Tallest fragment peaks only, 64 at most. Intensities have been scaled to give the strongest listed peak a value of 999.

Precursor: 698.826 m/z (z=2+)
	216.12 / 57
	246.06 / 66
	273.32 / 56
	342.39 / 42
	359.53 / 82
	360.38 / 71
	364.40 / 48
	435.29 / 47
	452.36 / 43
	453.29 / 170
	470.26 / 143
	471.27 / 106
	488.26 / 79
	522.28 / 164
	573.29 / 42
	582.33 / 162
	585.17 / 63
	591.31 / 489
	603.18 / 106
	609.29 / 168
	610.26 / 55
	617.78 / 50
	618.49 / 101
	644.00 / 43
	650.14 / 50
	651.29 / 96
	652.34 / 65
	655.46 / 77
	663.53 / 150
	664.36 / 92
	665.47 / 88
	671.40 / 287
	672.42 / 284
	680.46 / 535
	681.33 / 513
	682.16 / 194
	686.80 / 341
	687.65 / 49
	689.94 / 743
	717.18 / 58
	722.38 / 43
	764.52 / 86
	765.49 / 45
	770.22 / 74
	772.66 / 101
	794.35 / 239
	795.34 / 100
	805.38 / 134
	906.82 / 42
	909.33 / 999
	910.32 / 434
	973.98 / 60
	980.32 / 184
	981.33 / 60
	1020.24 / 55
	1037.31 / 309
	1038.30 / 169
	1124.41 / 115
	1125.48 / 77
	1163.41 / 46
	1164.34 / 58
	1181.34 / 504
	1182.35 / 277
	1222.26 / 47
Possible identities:
#1 SQGSGAN[+0.9840]NASYLAR, 85%
#2 SQGSGANN[+0.9840]ASYLAR, 10%
These differ only in where the modification sits.
Chemical formula: C56H89N19O23 | Share of listed intensity explained: 63% | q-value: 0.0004 | Source protein: Mitochondrial-processing peptidase subunit beta (BEMITA_LOCUS2702, A0A9P0C9D3) | Species: Bemisia tabaci | Observed mass: 1395.637 Da | Residues the ladder does not order: Y11-L12
Peaks accounted for, taking the likeliest candidate:
y2 246.06
y4 522.28
y5 609.29
y6 680.46
y7 794.35
y8 909.33
y9 980.32
y10 1037.31
y11 1124.41
y12 1181.34
y12++ 591.31
y13++ 655.46
b2 216.12
b6 488.26
b7 603.18
b8 717.18
b13 1222.26
y12-H2O 1163.41
y12-NH3 1164.34
y12-H2O++ 582.33
b6-H2O 470.26
b7-H2O 585.17
b9-H2O 770.22
prec-H2O++ 689.94
y5 iso1 610.26
y7 iso1 795.34
y8 iso1 910.32
y9 iso1 981.33
y11 iso1 1125.48
y12 iso1 1182.35

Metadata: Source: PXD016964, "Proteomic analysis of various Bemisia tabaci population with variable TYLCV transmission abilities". Sample from Bemisia tabaci. Sample conditions: material: whole adult insects; medium: cotton seedlings. Protease for the digest: trypsin. Instrument of acquisition: LTQ Orbitrap Velos. Fragment m/z values are accurate only to about 0.5.